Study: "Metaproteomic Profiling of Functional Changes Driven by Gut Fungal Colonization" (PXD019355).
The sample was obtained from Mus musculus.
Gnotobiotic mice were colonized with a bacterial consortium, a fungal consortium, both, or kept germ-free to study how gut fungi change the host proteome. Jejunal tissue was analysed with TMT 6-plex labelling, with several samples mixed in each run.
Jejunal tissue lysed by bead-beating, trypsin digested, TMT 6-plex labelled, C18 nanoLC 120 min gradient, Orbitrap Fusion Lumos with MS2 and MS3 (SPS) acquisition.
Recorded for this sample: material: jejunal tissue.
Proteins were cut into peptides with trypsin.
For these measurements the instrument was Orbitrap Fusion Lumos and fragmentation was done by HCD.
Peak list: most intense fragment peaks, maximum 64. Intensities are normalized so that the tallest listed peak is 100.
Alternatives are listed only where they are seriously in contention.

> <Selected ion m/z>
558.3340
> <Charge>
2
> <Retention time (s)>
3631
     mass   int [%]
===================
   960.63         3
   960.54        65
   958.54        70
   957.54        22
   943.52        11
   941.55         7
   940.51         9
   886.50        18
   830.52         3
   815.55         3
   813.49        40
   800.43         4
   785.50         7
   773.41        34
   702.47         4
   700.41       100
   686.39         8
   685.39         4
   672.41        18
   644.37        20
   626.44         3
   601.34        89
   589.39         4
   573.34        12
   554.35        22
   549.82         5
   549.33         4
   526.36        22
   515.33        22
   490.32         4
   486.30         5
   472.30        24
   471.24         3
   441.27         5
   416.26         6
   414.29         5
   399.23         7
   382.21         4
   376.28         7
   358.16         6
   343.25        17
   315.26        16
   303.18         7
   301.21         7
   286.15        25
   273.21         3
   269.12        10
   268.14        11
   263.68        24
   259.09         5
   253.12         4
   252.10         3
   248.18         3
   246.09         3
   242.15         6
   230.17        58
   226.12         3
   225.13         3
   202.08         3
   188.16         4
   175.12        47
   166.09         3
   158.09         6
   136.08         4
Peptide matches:
- (tmt)-IEEVIQR (good)
- (tmt)-IEEVLQR (speculative)
These differ only by I and L, which have the same mass.
Mods: a TMT 6/10/11-plex tag on the N-terminus
Elemental formula: C46[13C]4H87N12[15N]O15
Monoisotopic mass: 1114.6549 Da
Bonds covered: 6 of 6
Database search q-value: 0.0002
Observed mass: 1114.653 Da
Order not shown by the fragments: none
Fragment ions, assuming the first: 158.09 -> y1-NH3, 175.12 -> y1, 230.17 -> tag ion, 242.15 -> internal IQ, 259.09 -> internal EE, 286.15 -> y2-NH3, 303.18 -> y2, 315.26 -> a1, 343.25 -> b1, 358.16 -> internal EEV, 399.23 -> y3-NH3, 416.26 -> y3, 471.24 -> internal EEVI, 472.30 -> b2, 515.33 -> y4, 549.33 -> prec-H2O 2+, 549.82 -> prec-NH3 2+, 573.34 -> a3, 601.34 -> b3, 644.37 -> y5, 672.41 -> a4, 700.41 -> b4, 773.41 -> y6, 785.50 -> a5, 813.49 -> b5, 941.55 -> b6